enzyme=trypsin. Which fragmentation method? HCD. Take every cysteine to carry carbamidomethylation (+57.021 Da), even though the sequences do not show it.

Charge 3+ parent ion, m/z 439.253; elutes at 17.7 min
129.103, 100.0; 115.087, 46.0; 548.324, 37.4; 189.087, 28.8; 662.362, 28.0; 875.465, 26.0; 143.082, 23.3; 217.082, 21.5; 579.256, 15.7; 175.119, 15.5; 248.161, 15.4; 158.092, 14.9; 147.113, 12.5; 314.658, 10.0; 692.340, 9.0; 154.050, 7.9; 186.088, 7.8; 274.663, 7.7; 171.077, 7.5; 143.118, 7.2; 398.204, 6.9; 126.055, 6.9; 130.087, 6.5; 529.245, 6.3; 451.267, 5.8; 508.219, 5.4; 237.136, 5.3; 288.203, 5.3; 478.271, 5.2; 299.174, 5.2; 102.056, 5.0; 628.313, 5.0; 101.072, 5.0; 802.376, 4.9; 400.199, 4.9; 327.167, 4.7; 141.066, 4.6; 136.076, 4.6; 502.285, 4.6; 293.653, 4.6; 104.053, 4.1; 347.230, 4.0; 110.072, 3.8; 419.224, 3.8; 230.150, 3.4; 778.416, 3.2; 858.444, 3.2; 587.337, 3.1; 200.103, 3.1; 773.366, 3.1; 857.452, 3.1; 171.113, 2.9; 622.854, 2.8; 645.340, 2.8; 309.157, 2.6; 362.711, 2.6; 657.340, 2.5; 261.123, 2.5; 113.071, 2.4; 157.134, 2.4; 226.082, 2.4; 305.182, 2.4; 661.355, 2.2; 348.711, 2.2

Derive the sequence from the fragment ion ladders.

The 3+ precursor ion, m/z 439.253, has neutral mass 1314.737 Da.

y ladder, read from the C-terminal end, beginning with water plus a proton (19.018):
y1 147.113: +128.095 = K
y2 248.161: +101.048 = T
y3 347.230: +99.069 = V
y4 478.271: +131.041 = M
y? 778.416: +300.145 = unidentified residues
y? 875.465: +97.049 = P
Subtracting the last y ion from MH+: 440.28 = unidentified residues

b-ion ladder, read starting at the N-terminus, from a single proton (1.007):
b2 143.082: +142.075 = tentatively A + A
b3 200.103: +57.021 = G

From b 200.103, y 875.465 and the neutral mass: 241.18 = a gap, perhaps K + L/I

The steps fix [142.075]G[241.18]P[300.145]MVTK, where a mass stands for residues that they leave open.

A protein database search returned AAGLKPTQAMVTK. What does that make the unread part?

142.075: AA, 142.074 by calculation
241.18: LK, 241.179 by calculation
300.145: TQA, 300.143 by calculation
The whole peptide comes to 1314.733 Da, against 1314.737 measured.

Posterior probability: 99%
Annotated peaks:
| m/z | ion |
|---|---|
| 101.072 | Q immonium |
| 104.053 | M immonium |
| 115.087 | a2 |
| 129.103 | y1-H2O |
| 130.087 | y1-NH3 |
| 143.082 | b2 |
| 147.113 | y1 |
| 200.103 | b3 |
| 230.150 | y2-H2O |
| 248.161 | y2 |
| 309.157 | PTQ-H2O internal |
| 327.167 | PTQ internal |
| 347.230 | y3 |
| 398.204 | PTQA internal |
| 478.271 | y4 |
| 502.285 | y9(2+) |
| 529.245 | PTQAM internal |
| 587.337 | y11(2+) |
| 622.854 | y12(2+) |
| 628.313 | PTQAMV internal |
| 778.416 | y7 |
| 857.452 | y8-H2O |
| 858.444 | y8-NH3 |
| 875.465 | y8 |